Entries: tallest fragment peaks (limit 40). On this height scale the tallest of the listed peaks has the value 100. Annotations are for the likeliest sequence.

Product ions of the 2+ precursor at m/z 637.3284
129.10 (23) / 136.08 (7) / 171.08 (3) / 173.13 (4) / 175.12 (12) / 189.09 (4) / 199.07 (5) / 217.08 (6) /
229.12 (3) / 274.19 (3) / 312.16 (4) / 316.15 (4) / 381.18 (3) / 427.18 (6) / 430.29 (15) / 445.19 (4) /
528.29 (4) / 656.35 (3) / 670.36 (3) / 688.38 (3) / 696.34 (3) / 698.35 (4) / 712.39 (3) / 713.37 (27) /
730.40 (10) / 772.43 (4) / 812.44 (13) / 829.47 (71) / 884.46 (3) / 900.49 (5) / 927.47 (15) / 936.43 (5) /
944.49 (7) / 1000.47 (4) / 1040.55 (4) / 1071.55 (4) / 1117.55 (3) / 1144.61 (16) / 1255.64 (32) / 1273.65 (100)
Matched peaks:
y1	175.12
y2	274.19
y3	430.29
y6	730.40
y7	829.47
y8	944.49
y10	1144.61
b2	217.08
b4	445.19
b9	1000.47
y4-17	528.29
y5-17	656.35
y6-18	712.39
y6-17	713.37
y7-17	812.44
y8-17	927.47
y9-17	1040.55
b2-18	199.07
b3-18	312.16
b4-18	427.18
a2	189.09
parent	1273.65
internal LD	229.12
internal SLD	316.15
Peptide candidates:
#1 ESLDVGQDRVR [secure]
PTMs: none | Elemental formula: C51H88N18O20 | Error: +0.0 ppm | Share of listed intensity explained: 76% | Bonds covered: 8 of 10 | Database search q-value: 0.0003 | Protein match: Collagen alpha-3(VI) chain (COL6A3, P12111) | Organism: Homo sapiens

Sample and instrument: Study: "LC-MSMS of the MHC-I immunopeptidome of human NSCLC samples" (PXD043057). The sample was obtained from Homo sapiens. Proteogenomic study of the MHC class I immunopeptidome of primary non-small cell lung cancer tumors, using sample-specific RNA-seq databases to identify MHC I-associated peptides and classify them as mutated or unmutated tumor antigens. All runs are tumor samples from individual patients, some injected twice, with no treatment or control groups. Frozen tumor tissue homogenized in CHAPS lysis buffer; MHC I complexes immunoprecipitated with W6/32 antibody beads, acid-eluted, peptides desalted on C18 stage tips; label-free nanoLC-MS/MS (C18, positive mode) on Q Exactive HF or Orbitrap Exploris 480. The sample: material: lung tumor tissue; clinical group: non-small cell lung carcinoma; extract: MHC class I immunoprecipitation (W6/32), eluted peptides. Keep in mind that nobody digested this sample with a protease before measuring it.